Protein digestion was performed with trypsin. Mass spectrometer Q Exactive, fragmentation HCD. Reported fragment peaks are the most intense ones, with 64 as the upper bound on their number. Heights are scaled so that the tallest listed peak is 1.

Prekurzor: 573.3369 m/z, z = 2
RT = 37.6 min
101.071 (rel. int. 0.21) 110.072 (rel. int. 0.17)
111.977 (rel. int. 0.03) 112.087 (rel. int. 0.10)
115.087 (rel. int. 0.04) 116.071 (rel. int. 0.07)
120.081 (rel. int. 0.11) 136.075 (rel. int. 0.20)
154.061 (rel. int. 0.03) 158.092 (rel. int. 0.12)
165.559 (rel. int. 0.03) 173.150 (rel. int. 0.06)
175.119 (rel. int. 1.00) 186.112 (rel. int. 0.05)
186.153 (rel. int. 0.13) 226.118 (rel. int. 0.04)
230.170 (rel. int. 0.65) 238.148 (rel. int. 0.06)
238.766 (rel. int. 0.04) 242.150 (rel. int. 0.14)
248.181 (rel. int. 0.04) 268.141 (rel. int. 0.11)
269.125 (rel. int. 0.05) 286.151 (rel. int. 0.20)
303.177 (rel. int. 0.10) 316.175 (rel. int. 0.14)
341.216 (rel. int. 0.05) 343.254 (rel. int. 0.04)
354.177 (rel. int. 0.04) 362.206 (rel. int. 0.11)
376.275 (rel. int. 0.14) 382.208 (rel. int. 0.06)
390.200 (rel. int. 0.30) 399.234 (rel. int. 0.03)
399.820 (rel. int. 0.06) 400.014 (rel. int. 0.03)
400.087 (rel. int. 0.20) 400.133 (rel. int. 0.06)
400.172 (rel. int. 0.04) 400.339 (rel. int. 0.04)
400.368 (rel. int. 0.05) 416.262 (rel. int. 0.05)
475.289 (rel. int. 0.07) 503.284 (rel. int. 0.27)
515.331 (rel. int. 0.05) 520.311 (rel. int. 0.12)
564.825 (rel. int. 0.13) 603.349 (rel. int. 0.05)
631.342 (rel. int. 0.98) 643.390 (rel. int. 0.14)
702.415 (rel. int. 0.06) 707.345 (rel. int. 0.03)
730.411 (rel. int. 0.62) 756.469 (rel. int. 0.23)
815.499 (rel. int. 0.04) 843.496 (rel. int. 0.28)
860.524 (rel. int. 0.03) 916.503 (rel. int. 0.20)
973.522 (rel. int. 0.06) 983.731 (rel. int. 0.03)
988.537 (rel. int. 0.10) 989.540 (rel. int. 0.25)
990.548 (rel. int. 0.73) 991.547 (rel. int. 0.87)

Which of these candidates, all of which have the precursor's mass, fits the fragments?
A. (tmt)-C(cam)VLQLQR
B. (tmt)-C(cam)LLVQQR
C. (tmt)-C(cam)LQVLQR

The answer is C. b and y ions that find a matching peak: 7 for A, 7 for B and 11 for C.

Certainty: 99%
Peak identities: Imm-Q (101.071), Imm-R-NH3 (112.087), y1-NH3 (158.092), y1 (175.119), whole tag (230.170), int. LQ (242.150), y2-NH3 (286.151), y2 (303.177), int. LQV (341.216), a1 (362.206), b1 (390.200), y3-NH3 (399.234), y3 (416.262), a2 (475.289), b2 (503.284), y4 (515.331), p-NH3++ (564.825), a3 (603.349), b3 (631.342), y5 (643.390), a4 (702.415), b4 (730.411), y6 (756.469), a5 (815.499), b5 (843.496)